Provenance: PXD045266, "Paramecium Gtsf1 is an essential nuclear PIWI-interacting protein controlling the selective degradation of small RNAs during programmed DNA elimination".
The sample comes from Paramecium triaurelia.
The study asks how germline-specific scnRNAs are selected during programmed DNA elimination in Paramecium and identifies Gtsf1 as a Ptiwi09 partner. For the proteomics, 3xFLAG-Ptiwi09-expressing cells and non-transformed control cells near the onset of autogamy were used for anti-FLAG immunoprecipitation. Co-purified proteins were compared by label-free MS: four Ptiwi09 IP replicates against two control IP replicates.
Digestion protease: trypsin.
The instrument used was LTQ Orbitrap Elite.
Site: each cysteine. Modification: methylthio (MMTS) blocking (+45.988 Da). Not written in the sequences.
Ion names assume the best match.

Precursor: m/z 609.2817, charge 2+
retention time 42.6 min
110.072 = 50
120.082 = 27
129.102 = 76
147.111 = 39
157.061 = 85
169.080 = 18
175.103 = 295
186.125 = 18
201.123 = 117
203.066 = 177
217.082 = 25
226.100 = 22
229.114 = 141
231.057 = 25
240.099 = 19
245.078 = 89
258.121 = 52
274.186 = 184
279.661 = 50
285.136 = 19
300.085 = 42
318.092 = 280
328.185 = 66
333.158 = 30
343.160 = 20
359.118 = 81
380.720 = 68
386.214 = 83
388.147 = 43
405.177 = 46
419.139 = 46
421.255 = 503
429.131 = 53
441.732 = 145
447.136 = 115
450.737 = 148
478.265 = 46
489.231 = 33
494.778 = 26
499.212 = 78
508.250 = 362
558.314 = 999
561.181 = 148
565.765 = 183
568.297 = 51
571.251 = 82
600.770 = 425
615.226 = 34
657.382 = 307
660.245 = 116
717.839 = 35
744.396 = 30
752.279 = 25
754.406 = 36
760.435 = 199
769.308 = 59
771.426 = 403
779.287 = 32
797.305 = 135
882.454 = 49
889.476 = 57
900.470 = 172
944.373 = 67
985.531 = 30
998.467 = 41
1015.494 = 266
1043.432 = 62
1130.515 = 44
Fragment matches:
| m/z | ion |
|---|---|
| 274.186 | y2 +VR |
| 421.255 | y3 +F |
| 558.314 | y4 +H |
| 657.382 | y5 +V |
| 771.426 | y6 +N |
| 386.214 | y6++ |
| 900.470 | y7 +E |
| 450.737 | y7++ |
| 1015.494 | y8 +D |
| 508.250 | y8++ |
| 1130.515 | y9 +D |
| 565.765 | y9++ |
| 203.066 | b2 +SD |
| 318.092 | b3 +D |
| 447.136 | b4 +E |
| 561.181 | b5 +N |
| 660.245 | b6 +V |
| 797.305 | b7 +H |
| 944.373 | b8 +F |
| 1043.432 | b9 +V |
| 882.454 | y7-H2O |
| 441.732 | y7-H2O++ |
| 998.467 | y8-NH3 |
| 300.085 | b3-H2O |
| 779.287 | b7-H2O |
| 419.139 | a4 |
| 769.308 | a7 |
| 600.770 | p-NH3++ |
| 217.082 | int DE-CO |
| 245.078 | int DE |
| 285.136 | int HF |
| 343.160 | int ENV |
| 359.118 | int DEN |
| 110.072 | immonium H |
| 120.082 | immonium F |
Proposed peptides:
#1 SDDENVHFVR 99%
Precursor error: +1.3 ppm | Intensity explained: 74% | Bond coverage: 9 of 9 | Observed mass: 1216.549 Da | Stretches of unproven order: none